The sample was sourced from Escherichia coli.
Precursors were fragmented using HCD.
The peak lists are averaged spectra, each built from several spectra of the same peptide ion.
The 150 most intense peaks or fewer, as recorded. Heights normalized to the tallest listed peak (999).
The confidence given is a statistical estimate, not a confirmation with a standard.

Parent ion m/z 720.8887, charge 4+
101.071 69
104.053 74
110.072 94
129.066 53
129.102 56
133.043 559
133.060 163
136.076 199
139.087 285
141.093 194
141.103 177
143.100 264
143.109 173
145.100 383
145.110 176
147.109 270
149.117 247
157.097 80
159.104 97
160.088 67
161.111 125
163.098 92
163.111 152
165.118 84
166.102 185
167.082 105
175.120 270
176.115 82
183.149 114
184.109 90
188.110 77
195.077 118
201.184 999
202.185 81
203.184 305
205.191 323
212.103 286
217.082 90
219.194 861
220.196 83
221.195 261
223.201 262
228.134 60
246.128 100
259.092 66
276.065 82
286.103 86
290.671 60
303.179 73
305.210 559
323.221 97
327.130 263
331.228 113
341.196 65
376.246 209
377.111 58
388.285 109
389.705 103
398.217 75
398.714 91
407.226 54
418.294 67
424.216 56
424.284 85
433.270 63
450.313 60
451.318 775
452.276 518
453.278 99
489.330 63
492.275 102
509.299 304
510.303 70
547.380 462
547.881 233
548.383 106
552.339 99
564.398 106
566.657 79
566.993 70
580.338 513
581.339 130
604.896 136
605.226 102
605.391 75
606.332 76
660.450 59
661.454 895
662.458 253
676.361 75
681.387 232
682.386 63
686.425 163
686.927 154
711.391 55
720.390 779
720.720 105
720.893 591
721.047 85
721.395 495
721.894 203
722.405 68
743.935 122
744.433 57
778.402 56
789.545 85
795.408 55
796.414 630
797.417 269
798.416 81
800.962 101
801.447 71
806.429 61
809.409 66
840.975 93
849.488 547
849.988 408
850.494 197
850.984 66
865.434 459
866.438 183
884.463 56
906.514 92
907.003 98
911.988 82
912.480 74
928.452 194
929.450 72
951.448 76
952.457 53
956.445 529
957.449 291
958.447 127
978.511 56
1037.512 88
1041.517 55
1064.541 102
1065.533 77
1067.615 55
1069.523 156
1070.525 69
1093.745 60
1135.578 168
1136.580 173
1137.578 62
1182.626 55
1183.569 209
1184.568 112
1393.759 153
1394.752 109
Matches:
1) (+304.21)-FGATDC(+57.02)INPNDYDK(+304.21)PIK(+304.21) 0.99
Modified residues: an iTRAQ 8-plex tag on the N-terminus, carbamidomethylation on C6, an iTRAQ 8-plex tag on K14 and an iTRAQ 8-plex tag on K17 | Calculated mass: 2879.5256 Da | Backbone bonds with an ion: 16 of 16
Annotation: 661.454 is y3; 451.318 is y1; 796.414 is b5; 720.893 is prec^4+; 133.043 is C(cam) immonium; 305.210 is tag ion; 849.488 is y9^2+; 956.445 is b6; 452.276 is b1; 580.338 is b3; 547.380 is y4^2+; 849.988 is y9^2+ 13C; 509.299 is b2; 957.449 is b6 13C; 797.417 is b5 13C; 327.130 is PND internal; 662.458 is y3 13C; 547.881 is y4^2+ 13C; 681.387 is b4; 1183.569 is b8; 136.076 is Y immonium; 850.494 is y9^2+ 13C2; 928.452 is a6; 686.425 is y6^2+; 1069.523 is b7; 686.927 is y6^2+ 13C; 604.896 is y5^2+; 581.339 is b3 13C; 958.447 is b6 13C2; 743.935 is y7^2+; 331.228 is y3^2+; 1184.568 is b8 13C; 564.398 is y2; 548.383 is y4^2+ 13C2; 605.226 is PNDYD internal; 800.962 is y8^2+; 552.339 is a3; 453.278 is b1 13C; 907.003 is y10^2+ 13C; 840.975 is y9-NH3^2+; 906.514 is y10^2+; 1037.512 is PNDYDK(+304.21) internal; 424.284 is a1; 798.416 is b5 13C2; 566.657 is y9^3+; 605.391 is y5^2+ 13C; 929.450 is a6 13C; 510.303 is b2 13C; 566.993 is y9^3+ 13C; 1070.525 is b7 13C; 850.984 is y9^2+ 13C3; 682.386 is b4 13C; 1093.745 is y4; 377.111 is TDC(+57.02) internal; 744.433 is y7^2+ 13C; 778.402 is b5-H2O; 711.391 is YDK(+304.21) internal; 1041.517 is a7